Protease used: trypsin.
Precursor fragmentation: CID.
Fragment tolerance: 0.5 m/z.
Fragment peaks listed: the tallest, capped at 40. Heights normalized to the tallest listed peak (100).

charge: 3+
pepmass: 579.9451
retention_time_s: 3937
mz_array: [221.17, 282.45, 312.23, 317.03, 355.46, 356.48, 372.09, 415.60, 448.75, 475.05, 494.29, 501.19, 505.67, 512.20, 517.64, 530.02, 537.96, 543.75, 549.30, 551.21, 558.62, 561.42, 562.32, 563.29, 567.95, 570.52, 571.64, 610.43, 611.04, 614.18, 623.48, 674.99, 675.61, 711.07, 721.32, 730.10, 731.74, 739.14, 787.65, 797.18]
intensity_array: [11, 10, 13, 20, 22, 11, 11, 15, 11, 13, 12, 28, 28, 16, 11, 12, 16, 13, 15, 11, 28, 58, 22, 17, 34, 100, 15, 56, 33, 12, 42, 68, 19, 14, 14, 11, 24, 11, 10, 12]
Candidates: {"EFIQ[Deamidated]PISEGIEEAM[Oxidation]K": 0.85, "none of these": 0.15}
Chemical formula: C76H120N16O28S
Theoretical neutral mass: 1736.8179 Da
Error: -2.5 ppm
Matched intensity: 36%
Backbone bonds with an ion: 7 of 14
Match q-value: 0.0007
Protein: Elongation factor G (fusA, A0A1M5ZRX4)
Protein positions: 549-563
Organism: Butyrivibrio fibrisolvens
Annotated peaks: [(494.29, "y(4)"), (312.23, "y(5)^2"), (505.67, "y(9)^2"), (561.42, "y(10)^2"), (610.43, "y(11)^2"), (674.99, "y(12)^2"), (731.74, "y(13)^2"), (558.62, "b(10)^2"), (372.09, "b(3)-18"), (501.19, "b(4)-18")]